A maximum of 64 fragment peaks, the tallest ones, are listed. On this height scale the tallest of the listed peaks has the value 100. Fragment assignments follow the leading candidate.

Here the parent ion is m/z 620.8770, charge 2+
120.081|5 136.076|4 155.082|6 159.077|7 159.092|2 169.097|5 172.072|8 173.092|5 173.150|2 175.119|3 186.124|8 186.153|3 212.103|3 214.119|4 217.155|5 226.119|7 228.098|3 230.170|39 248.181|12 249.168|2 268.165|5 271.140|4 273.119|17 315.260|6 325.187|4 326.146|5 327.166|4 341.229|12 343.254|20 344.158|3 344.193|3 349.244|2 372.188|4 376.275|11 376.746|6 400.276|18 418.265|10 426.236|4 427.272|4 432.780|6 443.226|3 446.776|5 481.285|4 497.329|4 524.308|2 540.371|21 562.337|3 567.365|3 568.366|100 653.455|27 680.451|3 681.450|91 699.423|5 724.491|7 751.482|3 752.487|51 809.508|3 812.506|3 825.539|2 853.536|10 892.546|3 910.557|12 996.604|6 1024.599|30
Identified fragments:
- y(2), 217.155
- b(1), 343.254
- b(2), 400.276
- b(3), 497.329
- b(4), 568.366
- b(5), 681.450
- b(6), 752.487
- b(7), 853.536
- b(8), 910.557
- b(9), 1024.599
- b(8)-H2O, 892.546
- a(1), 315.260
- a(4), 540.371
- a(5), 653.455
- a(6), 724.491
- a(7), 825.539
- a(9), 996.604
- int GP, 155.082
- int TG, 159.077
- int PA, 169.097
- int GN, 172.072
- int AT, 173.092
- int NV-CO, 186.124
- int NV, 214.119
- int GPA, 226.119
- int GNV, 271.140
- int TGN, 273.119
- int ATGN, 344.158
- int TGNV, 372.188
- intact tag, 230.170
Shortlist:
#1 [TMT6plex]-LGPALATGNVV: 99%
PTMs: a TMT 6/10/11-plex tag on the N-terminus; Monoisotopic mass: 1239.7390 Da; Bond coverage: 9 of 10; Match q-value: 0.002

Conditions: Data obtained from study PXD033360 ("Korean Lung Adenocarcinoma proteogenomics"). This sample is of Homo sapiens origin. The digestion used trypsin. The instrument in this experiment was Q Exactive; ions were fragmented by HCD.